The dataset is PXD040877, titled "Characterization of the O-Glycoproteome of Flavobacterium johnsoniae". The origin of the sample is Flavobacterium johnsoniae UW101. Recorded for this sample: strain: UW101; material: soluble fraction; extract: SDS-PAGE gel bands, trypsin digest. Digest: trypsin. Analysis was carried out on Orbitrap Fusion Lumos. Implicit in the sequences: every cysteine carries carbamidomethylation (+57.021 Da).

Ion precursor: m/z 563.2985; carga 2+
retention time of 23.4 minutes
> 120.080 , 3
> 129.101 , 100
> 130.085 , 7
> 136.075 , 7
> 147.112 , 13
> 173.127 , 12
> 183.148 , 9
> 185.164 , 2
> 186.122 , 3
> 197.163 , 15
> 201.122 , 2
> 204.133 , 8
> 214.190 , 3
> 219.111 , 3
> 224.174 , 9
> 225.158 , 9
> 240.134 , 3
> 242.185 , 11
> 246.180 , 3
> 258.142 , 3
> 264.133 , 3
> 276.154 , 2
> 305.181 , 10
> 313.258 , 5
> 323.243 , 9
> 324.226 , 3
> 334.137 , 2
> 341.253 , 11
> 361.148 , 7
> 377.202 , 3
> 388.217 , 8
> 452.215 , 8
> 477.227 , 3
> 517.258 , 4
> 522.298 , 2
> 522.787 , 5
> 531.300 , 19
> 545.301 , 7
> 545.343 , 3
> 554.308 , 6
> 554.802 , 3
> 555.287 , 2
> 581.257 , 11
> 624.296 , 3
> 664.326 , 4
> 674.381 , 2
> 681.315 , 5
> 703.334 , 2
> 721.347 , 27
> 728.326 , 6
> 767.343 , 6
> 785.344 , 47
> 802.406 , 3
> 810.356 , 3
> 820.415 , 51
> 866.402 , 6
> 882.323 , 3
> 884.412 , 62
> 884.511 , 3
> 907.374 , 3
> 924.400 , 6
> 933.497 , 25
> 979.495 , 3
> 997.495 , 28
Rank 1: KLVGFEM(+15.99)TGK
Estimated probability: 0.99
PTMs: oxidation on M7; Cleavages seen: 9 of 9; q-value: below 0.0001; Taxon: Flavobacterium johnsoniae; Observed mass: 1124.582 Da; Residues the ladder does not order: none
Assigned peaks: 120.080 (immonium F) | 129.101 (y1-H2O) | 130.085 (y1-NH3) | 147.112 (y1) | 186.122 (y2-H2O) | 204.133 (y2) | 214.190 (a2) | 224.174 (b2-H2O) | 225.158 (b2-NH3) | 242.185 (b2) | 305.181 (y3) | 313.258 (a3) | 323.243 (b3-H2O) | 324.226 (b3-NH3) | 334.137 (int(GFE)) | 341.253 (b3) | 388.217 (y4-CH4SO) | 452.215 (y4) | 517.258 (y5-CH4SO) | 531.300 (parent-CH4SO^2+) | 545.343 (b5) | 581.257 (y5) | 664.326 (y6-CH4SO) | 674.381 (b6) | 721.347 (y7-CH4SO) | 728.326 (y6) | 767.343 (y7-H2O) | 785.344 (y7) | 820.415 (y8-CH4SO) | 866.402 (y8-H2O) | 884.412 (y8) | 933.497 (y9-CH4SO) | 979.495 (b9) | 997.495 (y9)
Likely also present: SLNEGFSGGEK, 2+, precursor 562.76. Ions: 201.122 (b2) | 276.154 (y2) | 477.227 (y5) | 624.296 (y6) | 681.315 (y7) | 810.356 (y8) | 924.400 (y9)